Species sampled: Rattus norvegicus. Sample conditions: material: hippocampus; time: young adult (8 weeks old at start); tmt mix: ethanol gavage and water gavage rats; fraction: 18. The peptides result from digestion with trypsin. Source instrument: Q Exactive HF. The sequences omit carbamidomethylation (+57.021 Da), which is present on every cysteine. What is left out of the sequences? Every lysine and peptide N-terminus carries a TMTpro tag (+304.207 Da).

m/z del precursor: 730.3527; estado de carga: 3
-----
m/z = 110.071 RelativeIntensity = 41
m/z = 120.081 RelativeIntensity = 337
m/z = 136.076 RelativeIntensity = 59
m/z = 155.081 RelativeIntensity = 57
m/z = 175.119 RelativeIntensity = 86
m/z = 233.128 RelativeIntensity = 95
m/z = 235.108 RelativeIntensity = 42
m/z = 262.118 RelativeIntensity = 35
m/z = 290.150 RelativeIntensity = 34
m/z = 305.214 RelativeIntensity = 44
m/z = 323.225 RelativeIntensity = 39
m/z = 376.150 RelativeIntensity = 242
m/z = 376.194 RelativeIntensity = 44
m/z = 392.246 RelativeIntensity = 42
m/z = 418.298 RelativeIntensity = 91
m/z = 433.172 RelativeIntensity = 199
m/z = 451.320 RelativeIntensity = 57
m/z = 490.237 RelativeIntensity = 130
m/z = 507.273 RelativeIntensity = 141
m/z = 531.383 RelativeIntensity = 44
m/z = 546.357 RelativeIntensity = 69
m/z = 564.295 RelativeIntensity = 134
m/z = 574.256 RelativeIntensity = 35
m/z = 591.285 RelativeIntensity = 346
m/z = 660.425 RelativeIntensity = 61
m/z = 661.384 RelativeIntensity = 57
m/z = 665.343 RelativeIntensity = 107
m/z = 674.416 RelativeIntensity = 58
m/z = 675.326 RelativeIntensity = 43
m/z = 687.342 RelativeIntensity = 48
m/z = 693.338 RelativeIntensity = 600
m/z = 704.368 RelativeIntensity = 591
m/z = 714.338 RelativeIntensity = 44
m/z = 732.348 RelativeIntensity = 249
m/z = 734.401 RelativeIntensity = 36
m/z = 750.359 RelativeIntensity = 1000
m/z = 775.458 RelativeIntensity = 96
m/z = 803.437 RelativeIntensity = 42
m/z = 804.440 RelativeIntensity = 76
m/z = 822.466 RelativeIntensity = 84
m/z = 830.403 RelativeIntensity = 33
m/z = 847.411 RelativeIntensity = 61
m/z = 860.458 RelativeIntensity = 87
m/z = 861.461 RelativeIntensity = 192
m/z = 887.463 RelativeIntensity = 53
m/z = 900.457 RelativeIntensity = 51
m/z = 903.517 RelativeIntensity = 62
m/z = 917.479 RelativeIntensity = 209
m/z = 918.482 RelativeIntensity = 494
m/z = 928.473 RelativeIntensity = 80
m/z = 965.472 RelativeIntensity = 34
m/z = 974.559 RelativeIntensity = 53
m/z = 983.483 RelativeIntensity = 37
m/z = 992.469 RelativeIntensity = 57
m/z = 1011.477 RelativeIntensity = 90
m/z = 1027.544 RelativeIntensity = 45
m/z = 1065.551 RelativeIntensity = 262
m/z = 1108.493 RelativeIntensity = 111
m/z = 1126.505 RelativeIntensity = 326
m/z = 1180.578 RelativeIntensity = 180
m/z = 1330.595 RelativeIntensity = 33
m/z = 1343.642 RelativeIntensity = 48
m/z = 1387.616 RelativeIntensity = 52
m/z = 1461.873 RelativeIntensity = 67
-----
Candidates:
* SDGEGPYDFGGVLTNSNR: confident, 99%
Modifications: only the fixed ones | Molecular formula: C87[13C]7H142N24[15N]2O34 | Theoretical neutral mass: 2188.0357 Da | Explained intensity: 61% | Backbone bonds with an ion: 14 of 17 | Taxon: Rattus norvegicus
Labelled peaks: imm. F = 120.08, imm. Y = 136.08, internal GP = 155.08, y1 = 175.12, internal FGG = 262.12, tag ion = 305.21, internal PYD = 376.15, y3 = 376.19, b1 = 392.25, internal GPYD = 433.17, y4 = 490.24, b2 = 507.27, b3 = 564.30, y5-NH3 = 574.26, y5 = 591.29, a4 = 665.34, b4-H2O = 675.33, y6-NH3 = 687.34, b4 = 693.34, y6 = 704.37, b5-H2O = 732.35, b5 = 750.36, y7 = 803.44, b6 = 847.41, y8 = 860.46, y9-NH3 = 900.46, y9 = 917.48, b7-H2O = 992.47